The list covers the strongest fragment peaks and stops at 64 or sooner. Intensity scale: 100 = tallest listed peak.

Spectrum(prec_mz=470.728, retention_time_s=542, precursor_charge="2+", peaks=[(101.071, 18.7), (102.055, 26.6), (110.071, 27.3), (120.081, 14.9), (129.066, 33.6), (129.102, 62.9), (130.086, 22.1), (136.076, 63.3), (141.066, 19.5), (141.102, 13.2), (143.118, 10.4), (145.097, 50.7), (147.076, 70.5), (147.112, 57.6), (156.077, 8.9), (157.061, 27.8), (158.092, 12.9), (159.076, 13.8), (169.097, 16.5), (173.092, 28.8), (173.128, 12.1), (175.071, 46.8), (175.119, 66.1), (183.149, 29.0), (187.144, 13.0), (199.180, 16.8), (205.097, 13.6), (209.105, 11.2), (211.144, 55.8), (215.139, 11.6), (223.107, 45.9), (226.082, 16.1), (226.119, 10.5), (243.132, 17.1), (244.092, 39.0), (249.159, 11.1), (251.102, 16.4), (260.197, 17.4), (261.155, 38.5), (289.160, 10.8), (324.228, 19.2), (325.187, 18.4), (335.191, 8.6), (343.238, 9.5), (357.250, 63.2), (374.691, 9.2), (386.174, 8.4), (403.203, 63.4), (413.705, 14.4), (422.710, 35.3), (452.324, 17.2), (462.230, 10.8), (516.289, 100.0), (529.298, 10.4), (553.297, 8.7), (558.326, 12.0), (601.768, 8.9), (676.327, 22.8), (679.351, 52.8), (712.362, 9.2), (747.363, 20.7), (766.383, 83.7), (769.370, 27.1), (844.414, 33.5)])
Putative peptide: SSSYLNNR
Estimated probability: 0.99
Mods: none | Elemental formula: C38H61N13O15 | Monoisotopic mass: 939.4410 Da | Bond coverage: 6 of 7 | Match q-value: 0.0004 | Species: Arabidopsis thaliana | Precursor neutral mass: 939.441 Da | Peptide ends: one end was not made by the enzyme
Marked peaks: 175.119 = y1 +R, 289.160 = y2 +N, 403.203 = y3 +N, 516.289 = y4 +L, 679.351 = y5 +Y, 766.383 = y6 +S, 175.071 = b2 +SS, 158.092 = y1-NH3, 386.174 = y3-NH3, 374.691 = y6-H2O++, 157.061 = b2-H2O, 244.092 = b3-H2O, 147.076 = a2, 136.076 = Y immonium

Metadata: This sample is of Arabidopsis thaliana origin. Experimental condition: material: anthers; time: flower stage 12-15; genotype: QQS overexpression (35S:QQS-GFP); extract: anti-GFP immunoprecipitation. Proteins were digested with trypsin. Measured on LTQ (HCD).